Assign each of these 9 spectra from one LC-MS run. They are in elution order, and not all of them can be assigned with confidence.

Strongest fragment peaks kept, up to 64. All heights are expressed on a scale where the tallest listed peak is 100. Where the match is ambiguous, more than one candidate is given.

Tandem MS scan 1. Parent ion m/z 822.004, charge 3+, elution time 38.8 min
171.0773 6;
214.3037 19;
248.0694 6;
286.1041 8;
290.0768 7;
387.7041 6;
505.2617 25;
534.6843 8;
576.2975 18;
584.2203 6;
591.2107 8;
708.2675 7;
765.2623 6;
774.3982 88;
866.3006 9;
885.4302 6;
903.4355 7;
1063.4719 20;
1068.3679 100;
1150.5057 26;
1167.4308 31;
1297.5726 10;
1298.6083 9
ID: RC[Carbamidomethyl]GGC[Carbamidomethyl]C[Propionamide]TSDVFSC[Carbamidomethyl]EPTATQEK, probable
Molecular formula: C96H154N30O38S4; Monoisotopic mass: 2462.9923 Da
Fragment assignments: 505.2617: y4 | 576.2975: y5 | 774.3982: y7 | 387.7041: y7++ | 903.4355: y8 | 1063.4719: y9 | 1150.5057: y10 | 1297.5726: y11 | 591.2107: b5 | 765.2623: b6 | 866.3006: b7 | 1068.3679: b9 | 534.6843: b9++ | 1167.4308: b10 | 584.2203: b10++ | 885.4302: y8-H2O | 248.0694: internal-SC[Carbamidomethyl]

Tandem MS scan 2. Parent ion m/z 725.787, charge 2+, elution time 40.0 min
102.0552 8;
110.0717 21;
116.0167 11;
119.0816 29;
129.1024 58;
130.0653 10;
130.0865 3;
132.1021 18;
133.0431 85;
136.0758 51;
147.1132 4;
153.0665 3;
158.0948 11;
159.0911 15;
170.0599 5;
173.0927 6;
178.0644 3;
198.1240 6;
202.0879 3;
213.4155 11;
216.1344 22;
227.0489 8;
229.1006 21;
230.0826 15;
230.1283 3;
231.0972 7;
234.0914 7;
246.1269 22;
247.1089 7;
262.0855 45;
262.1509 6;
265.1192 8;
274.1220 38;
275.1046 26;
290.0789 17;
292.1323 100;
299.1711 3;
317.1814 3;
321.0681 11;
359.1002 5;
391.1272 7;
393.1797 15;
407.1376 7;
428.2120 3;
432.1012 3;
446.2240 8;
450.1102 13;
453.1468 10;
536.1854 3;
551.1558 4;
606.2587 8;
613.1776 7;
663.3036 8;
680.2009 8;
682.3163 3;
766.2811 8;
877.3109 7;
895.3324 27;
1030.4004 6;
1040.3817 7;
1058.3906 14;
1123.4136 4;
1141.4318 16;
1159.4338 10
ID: SKTEC[Carbamidomethyl]C[Carbamidomethyl]EYTC[Carbamidomethyl]L, secure
Molecular formula: C57H91N15O23S3; Monoisotopic mass: 1449.5574 Da
Fragment assignments: 132.1021: y1 | 292.1323: y2 | 393.1797: y3 | 216.1344: b2 | 317.1814: b3 | 446.2240: b4 | 606.2587: b5 | 766.2811: b6 | 895.3324: b7 | 1058.3906: b8 | 1159.4338: b9 | 274.1220: y2-H2O | 198.1240: b2-H2O | 299.1711: b3-H2O | 428.2120: b4-H2O | 877.3109: b7-H2O | 1040.3817: b8-H2O | 1141.4318: b9-H2O | 1030.4004: a8 | 391.1272: internal-TEC[Carbamidomethyl] | 432.1012: internal-EC[Carbamidomethyl]C[Carbamidomethyl]-H2O | 450.1102: internal-EC[Carbamidomethyl]C[Carbamidomethyl] | 453.1468: internal-C[Carbamidomethyl]EY | 551.1558: internal-TEC[Carbamidomethyl]C[Carbamidomethyl] | 613.1776: internal-C[Carbamidomethyl]C[Carbamidomethyl]EY | 102.0552: imm E | 133.0431: imm C(cam) | 136.0758: imm Y

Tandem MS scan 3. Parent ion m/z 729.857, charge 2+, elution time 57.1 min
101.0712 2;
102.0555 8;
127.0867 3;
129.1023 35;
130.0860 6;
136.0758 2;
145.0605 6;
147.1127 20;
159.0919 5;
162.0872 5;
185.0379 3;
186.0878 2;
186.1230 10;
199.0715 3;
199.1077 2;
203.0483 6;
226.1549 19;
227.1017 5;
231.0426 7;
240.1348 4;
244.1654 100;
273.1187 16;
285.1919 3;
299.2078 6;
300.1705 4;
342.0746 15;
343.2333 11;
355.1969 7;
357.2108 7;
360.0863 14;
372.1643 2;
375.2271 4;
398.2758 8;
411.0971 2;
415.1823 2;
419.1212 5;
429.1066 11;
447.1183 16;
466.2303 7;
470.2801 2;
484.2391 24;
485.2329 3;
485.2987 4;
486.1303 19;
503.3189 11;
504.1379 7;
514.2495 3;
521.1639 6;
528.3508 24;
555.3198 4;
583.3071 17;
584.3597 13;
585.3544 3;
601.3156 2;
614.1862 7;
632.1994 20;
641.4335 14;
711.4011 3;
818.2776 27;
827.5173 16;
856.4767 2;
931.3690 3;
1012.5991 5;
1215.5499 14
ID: C[Pyro-carbamidomethyl]SESGQWIGKVPK, favoured
Fragment assignments: 147.1127: y1 | 244.1654: y2 | 343.2333: y3 | 528.3508: y5 | 641.4335: y6 | 827.5173: y7 | 1012.5991: y9 | 231.0426: b2 | 360.0863: b3 | 447.1183: b4 | 504.1379: b5 | 632.1994: b6 | 818.2776: b7 | 931.3690: b8 | 1215.5499: b11 | 129.1023: y1-H2O | 130.0860: y1-NH3 | 226.1549: y2-H2O | 342.0746: b3-H2O | 429.1066: b4-H2O | 486.1303: b5-H2O | 614.1862: b6-H2O | 203.0483: a2 | 419.1212: a4 | 145.0605: internal-SG | 186.0878: internal-GQ | 186.1230: internal-GK | 273.1187: internal-SGQ | 285.1919: internal-GKV | 299.2078: internal-IGK | 300.1705: internal-WI | 372.1643: internal-GQW | 398.2758: internal-IGKV | 101.0712: imm Q | 102.0555: imm E | 159.0919: imm W

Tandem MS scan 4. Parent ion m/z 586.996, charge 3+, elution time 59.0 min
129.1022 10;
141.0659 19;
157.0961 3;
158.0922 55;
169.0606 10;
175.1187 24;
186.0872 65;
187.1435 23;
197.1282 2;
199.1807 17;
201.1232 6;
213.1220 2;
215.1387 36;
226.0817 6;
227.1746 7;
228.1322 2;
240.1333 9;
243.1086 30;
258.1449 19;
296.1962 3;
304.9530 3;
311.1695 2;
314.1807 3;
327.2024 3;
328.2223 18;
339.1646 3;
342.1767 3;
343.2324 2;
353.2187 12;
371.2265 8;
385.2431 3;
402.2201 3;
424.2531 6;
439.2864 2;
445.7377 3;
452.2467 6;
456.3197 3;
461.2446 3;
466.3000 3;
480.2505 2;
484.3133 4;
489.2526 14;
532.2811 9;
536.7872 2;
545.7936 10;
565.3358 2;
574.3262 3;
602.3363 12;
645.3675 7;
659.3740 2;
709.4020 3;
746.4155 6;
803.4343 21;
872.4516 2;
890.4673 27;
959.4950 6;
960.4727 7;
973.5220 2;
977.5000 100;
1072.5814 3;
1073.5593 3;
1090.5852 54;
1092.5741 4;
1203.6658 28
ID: NAGVTLLISSGTLNKDR, favoured
Fragment assignments: 175.1187: y1 | 532.2811: y4 | 645.3675: y5 | 746.4155: y6 | 803.4343: y7 | 402.2201: y7++ | 890.4673: y8 | 445.7377: y8++ | 977.5000: y9 | 489.2526: y9++ | 1090.5852: y10 | 545.7936: y10++ | 1203.6658: y11 | 602.3363: y11++ | 709.4020: y13++ | 186.0872: b2 | 243.1086: b3 | 342.1767: b4 | 314.1807: y5-H2O++ | 872.4516: y8-H2O | 959.4950: y9-H2O | 960.4727: y9-NH3 | 480.2505: y9-H2O++ | 1072.5814: y10-H2O | 1073.5593: y10-NH3 | 536.7872: y10-H2O++ | 169.0606: b2-NH3 | 226.0817: b3-NH3 | 158.0922: a2 | 129.1022: internal-GV-CO | 157.0961: internal-GV | 187.1435: internal-TL-CO | 197.1282: internal-TL-H2O | 199.1807: internal-LL-CO | 201.1232: internal-VT | 215.1387: internal-TL | 227.1746: internal-LL | 228.1322: internal-LN | 240.1333: internal-GVT-H2O | 258.1449: internal-GVT | 328.2223: internal-TLL | 371.2265: internal-GVTL

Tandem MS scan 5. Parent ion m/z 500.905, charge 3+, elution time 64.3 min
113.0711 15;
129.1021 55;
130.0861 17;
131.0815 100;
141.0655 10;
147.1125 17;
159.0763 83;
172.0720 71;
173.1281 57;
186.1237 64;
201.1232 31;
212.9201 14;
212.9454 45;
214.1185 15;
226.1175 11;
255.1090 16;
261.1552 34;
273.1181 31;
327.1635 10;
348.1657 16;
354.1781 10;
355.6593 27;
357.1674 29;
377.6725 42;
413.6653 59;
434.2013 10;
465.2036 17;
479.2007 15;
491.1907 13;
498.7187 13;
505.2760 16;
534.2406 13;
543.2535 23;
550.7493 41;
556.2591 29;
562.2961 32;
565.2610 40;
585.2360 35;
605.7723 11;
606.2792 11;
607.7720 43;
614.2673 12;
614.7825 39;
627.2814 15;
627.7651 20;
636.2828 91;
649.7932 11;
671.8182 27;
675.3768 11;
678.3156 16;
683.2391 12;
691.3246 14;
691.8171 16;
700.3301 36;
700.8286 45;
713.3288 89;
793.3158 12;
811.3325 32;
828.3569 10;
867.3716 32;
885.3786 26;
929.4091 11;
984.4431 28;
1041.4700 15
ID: TGNVTVTDLGPFGGK + a calcium ion in place of two protons (+37.947 Da) (site open), probable
Fragment assignments: 147.1125: y1 | 261.1552: y3 | 131.0815: y3++ | 505.2760: y5 | 562.2961: y6 | 675.3768: y7 | 828.3569: y8 | 929.4091: y9 | 465.2036: y9++ | 565.2610: y11++ | 671.8182: y13++ | 700.3301: y14++ | 159.0763: b2 | 273.1181: b3 | 129.1021: y1-H2O | 130.0861: y1-NH3 | 186.1237: y2-H2O | 811.3325: y8-NH3 | 556.2591: y11-H2O++ | 606.2792: y12-NH3++ | 691.3246: y14-H2O++ | 691.8171: y14-NH3++ | 141.0655: b2-H2O | 255.1090: b3-H2O | 354.1781: b4-H2O | 700.8286: y14++ iso1

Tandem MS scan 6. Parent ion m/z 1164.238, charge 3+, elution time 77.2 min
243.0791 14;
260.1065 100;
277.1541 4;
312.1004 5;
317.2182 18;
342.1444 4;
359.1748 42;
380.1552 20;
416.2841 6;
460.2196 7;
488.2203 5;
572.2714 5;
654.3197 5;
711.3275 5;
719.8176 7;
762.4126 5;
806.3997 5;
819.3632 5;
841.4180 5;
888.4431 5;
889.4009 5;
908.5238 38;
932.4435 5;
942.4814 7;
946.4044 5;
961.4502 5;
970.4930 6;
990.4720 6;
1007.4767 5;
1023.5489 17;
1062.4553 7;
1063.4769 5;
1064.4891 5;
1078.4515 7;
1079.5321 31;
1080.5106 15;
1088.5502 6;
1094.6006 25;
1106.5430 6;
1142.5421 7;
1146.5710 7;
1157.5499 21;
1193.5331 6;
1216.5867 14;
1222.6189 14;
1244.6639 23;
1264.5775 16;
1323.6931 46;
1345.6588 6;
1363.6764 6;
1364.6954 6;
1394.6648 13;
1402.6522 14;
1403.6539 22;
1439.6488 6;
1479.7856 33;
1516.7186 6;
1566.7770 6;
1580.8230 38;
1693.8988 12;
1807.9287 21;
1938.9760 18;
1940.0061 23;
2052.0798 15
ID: MQVENTSGNTYNVLMNITGVTQADGGSYKVVAK as its M+1 isotope, probable; or MQVENTSGNTYNVLMN[Deamidated]ITGVTQADGGSYKVVAK, outside chance
Deamidation and a 13C precursor both add about 1 Da.
Molecular formula: C148H241N41O52S2; Monoisotopic mass: 3488.6916 Da
Fragment assignments, assuming the first: 317.2182: y3 | 416.2841: y4 | 908.5238: y9 | 1023.5489: y10 | 1094.6006: y11 | 1222.6189: y12 | 1323.6931: y13 | 1479.7856: y15 | 1580.8230: y16 | 1693.8988: y17 | 1807.9287: y18 | 1938.9760: y19 | 2052.0798: y20 | 260.1065: b2 | 359.1748: b3 | 488.2203: b4 | 1062.4553: b10 | 243.0791: b2-NH3 | 342.1444: b3-NH3 | 460.2196: a4

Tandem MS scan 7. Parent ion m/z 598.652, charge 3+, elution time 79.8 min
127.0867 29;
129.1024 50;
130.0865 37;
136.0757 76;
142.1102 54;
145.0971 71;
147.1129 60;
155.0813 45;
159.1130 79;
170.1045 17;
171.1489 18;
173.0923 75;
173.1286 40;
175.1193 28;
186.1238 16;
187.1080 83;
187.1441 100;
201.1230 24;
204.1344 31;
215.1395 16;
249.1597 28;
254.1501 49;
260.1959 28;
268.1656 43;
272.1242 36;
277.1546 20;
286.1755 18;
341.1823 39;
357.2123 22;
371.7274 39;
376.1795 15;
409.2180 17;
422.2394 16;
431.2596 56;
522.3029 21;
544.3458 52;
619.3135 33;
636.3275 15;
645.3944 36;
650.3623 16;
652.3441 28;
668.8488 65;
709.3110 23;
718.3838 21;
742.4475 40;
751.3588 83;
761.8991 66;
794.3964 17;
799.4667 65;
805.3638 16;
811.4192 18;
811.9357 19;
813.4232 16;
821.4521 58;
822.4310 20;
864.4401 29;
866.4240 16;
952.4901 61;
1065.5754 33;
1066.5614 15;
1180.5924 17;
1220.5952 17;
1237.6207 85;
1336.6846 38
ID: ATVSVVGDIMGPTLGNLK, carrying a sodium ion in place of a proton (+21.982 Da) at an undetermined site, probable
Fragment assignments: 147.1129: y1 | 260.1959: y2 | 431.2596: y4 | 544.3458: y5 | 645.3944: y6 | 742.4475: y7 | 371.7274: y7++ | 799.4667: y8 | 522.3029: y10++ | 1180.5924: y11 | 1237.6207: y12 | 619.3135: y12++ | 1336.6846: y13 | 668.8488: y13++ | 718.3838: y14++ | 761.8991: y15++ | 173.0923: b2 | 751.3588: b8 | 864.4401: b9 | 129.1024: y1-H2O | 130.0865: y1-NH3 | 357.2123: y3-NH3 | 1220.5952: y12-NH3 | 155.0813: b2-H2O | 254.1501: b3-H2O | 341.1823: b4-H2O | 145.0971: a2 | 159.1130: internal-VS-CO | 173.1286: internal-TV-CO | 187.1080: internal-VS | 187.1441: internal-TL-CO | 201.1230: internal-TV | 215.1395: internal-TL | 268.1656: internal-VSV-H2O | 286.1755: internal-VSV

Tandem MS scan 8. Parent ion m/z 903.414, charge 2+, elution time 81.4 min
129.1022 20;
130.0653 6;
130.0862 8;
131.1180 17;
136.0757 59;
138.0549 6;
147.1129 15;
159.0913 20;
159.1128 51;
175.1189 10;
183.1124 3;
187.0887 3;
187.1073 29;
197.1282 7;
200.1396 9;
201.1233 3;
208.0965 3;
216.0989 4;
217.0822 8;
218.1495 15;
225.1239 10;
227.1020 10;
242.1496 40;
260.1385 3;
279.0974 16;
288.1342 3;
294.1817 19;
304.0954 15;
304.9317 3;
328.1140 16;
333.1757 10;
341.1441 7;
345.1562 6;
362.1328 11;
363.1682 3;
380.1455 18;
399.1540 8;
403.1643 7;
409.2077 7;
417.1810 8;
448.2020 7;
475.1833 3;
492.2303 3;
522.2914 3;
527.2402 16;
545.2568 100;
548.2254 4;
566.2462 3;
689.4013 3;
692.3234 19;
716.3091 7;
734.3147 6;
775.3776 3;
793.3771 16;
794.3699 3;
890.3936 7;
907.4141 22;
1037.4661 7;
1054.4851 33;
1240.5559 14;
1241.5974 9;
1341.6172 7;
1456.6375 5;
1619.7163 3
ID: SVYDTWFNTFPDDAK, probable
Molecular formula: C84H112N18O27; Monoisotopic mass: 1804.7944 Da
Fragment assignments: 147.1129: y1 | 218.1495: y2 | 333.1757: y3 | 448.2020: y4 | 545.2568: y5 | 692.3234: y6 | 793.3771: y7 | 907.4141: y8 | 1054.4851: y9 | 1240.5559: y10 | 1341.6172: y11 | 1456.6375: y12 | 1619.7163: y13 | 187.1073: b2 | 566.2462: b5 | 129.1022: y1-H2O | 130.0862: y1-NH3 | 200.1396: y2-H2O | 201.1233: y2-NH3 | 527.2402: y5-H2O | 890.3936: y8-NH3 | 1037.4661: y9-NH3 | 734.3147: b6-H2O | 159.1128: a2 | 216.0989: internal-NT | 217.0822: internal-DT | 260.1385: internal-TW-CO | 279.0974: internal-YD | 288.1342: internal-TW | 328.1140: internal-PDD | 345.1562: internal-FNT-H2O | 362.1328: internal-YDT-H2O | 363.1682: internal-FNT | 380.1455: internal-YDT | 399.1540: internal-PDDA | 403.1643: internal-DTW | 475.1833: internal-FPDD | 136.0757: imm Y | 159.0913: imm W

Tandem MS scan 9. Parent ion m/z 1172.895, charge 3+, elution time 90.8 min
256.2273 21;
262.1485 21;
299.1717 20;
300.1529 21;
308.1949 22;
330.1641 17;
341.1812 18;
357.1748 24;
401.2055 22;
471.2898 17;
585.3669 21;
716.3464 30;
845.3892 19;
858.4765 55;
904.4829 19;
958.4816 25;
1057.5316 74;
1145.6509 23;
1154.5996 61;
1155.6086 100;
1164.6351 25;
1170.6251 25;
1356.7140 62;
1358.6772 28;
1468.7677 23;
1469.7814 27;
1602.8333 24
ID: ADLGSDDVFLFDSC[Carbamidomethyl]EQIFVWIGQNASPAEKR as its M+2 isotope, uncertain
Fragment assignments: 1057.5316: y10 | 1170.6251: y11 | 1356.7140: y12 | 1602.8333: y14 | 858.4765: y15++ | 300.1529: b3 | 357.1748: b4 | 299.1717: internal-IGQ

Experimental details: The sample derives from Dreissena polymorpha. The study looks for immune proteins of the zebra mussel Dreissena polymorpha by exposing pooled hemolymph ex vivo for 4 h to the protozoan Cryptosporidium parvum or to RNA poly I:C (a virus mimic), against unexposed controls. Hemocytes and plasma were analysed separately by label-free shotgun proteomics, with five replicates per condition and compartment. The peptides come from proteins digested with trypsin. Measurements were performed with Q Exactive HF as the instrument.